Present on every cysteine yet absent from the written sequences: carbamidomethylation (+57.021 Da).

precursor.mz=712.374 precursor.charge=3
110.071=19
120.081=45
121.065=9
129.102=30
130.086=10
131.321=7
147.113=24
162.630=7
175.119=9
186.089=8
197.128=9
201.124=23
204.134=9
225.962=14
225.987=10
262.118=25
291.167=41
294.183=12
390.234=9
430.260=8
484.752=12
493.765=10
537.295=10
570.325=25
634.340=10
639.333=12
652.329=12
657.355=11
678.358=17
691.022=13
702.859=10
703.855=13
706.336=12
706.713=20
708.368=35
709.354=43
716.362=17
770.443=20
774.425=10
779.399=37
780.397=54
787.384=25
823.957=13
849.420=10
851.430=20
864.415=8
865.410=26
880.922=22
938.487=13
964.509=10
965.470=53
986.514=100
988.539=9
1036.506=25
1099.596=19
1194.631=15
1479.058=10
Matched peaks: 147.113 (y1+ +K) | 204.134 (y2+ +G) | 291.167 (y3+ +S) | 390.234 (y4+ +V) | 537.295 (y5+ +F) | 652.329 (y6+ +N(deam)) | 709.354 (y7+ +G) | 780.397 (y8+ +A) | 851.430 (y9+ +A) | 965.470 (y10+ +N) | 1036.506 (y11+ +A) | 570.325 (b5+) | 657.355 (b6+ +S) | 770.443 (b7+ +L) | 986.514 (b9+ +TD) | 493.765 (b9++) | 1099.596 (b10+ +I) | 678.358 (b13++ +ANA) | 129.102 (y1-H2O+) | 130.086 (y1-NH3+) | 484.752 (b9-H2O++) | 634.340 (b12-NH3++) | 201.124 (internal SL) | 120.081 (imm. F)
First choice: KIDNVSLTDIANAAGN(deam)FVSGK (confidence 98%)
Elemental formula: C92H151N25O33
Bonds covered: 15 of 20
Residues whose order the peaks leave open: K1-V5, T8-D9

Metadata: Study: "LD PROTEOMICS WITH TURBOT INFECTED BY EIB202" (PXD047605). Source species: Scophthalmus maximus. Turbot were injected intraperitoneally with PBS, live Edwardsiella piscicida EIB202, or inactivated EIB202 to test how immune stimulation changes the liver lipid droplet proteome. Liver lipid droplets were isolated 48 hours after injection and analysed by label-free quantitative proteomics. Sample conditions: material: liver lipid droplets; time: 48 hours post-injection; treatment: PBS injection (control). Digested with trypsin. Setup: Q Exactive HF, HCD.